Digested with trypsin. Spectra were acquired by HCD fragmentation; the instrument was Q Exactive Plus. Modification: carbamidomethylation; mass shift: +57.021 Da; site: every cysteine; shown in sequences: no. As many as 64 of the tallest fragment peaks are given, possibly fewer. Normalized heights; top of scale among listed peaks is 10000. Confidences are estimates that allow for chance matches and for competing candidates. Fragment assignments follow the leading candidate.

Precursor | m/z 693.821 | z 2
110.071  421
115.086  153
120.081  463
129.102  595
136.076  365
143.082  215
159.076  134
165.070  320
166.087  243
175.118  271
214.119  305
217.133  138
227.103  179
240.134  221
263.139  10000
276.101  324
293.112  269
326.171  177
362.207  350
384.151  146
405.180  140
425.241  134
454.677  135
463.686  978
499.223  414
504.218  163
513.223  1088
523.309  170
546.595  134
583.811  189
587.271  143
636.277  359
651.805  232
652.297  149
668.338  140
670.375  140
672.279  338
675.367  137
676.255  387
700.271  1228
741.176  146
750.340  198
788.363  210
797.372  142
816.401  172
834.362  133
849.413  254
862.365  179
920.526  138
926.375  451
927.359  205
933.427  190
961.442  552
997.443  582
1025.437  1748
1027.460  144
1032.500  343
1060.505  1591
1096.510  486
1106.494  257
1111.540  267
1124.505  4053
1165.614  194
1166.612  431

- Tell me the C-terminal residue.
  Residue: phenylalanine (F).

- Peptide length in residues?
  12 residues long.

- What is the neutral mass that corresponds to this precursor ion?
  Computed: 1385.627 Da. Method: (m/z − 1.00728) × 2.

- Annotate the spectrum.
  {"166.087": "y1", "263.139": "y2", "362.207": "y3", "1111.540": "y10", "276.101": "b2", "700.271": "b6", "926.375": "b8", "463.686": "b8++", "1025.437": "b9", "513.223": "b9++", "1124.505": "b10", "636.277": "b6-CH4SO", "862.365": "b8-CH4SO", "454.677": "b8-H2O++", "961.442": "b9-CH4SO", "504.218": "b9-H2O++", "1060.505": "b10-CH4SO", "1106.494": "b10-H2O", "672.279": "a6", "997.443": "a9", "1096.510": "a10", "227.103": "PE internal", "326.171": "PEV internal", "425.241": "PEVV internal", "110.071": "imm. H", "120.081": "imm. F"}

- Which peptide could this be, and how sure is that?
  M(ox)QTADHPEVVPF - 99%

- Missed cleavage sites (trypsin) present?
  No, none.